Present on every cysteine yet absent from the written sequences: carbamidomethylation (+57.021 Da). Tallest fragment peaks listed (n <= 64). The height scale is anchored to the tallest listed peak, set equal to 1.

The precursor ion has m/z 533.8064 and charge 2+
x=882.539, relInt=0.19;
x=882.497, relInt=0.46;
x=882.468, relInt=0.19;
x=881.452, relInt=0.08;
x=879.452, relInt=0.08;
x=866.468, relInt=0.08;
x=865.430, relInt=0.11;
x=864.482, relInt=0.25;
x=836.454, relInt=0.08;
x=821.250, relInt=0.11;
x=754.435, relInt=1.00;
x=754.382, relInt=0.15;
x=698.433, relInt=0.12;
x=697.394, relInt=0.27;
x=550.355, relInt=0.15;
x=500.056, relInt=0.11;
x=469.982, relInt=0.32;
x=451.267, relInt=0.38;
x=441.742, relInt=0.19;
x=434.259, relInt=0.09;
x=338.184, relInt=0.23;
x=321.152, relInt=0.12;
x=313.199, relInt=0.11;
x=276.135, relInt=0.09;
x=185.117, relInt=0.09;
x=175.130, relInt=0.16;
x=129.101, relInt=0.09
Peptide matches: {"ALQGFVIYR": 0.99}
PTMs: none | Formula: C51H79N13O12 | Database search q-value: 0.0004
Annotated peaks:
- 321.152: y2-NH3
- 338.184: y2
- 441.742: y7++
- 451.267: y3
- 697.394: y5
- 754.435: y6
- 882.497: y7

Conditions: Protease used: trypsin.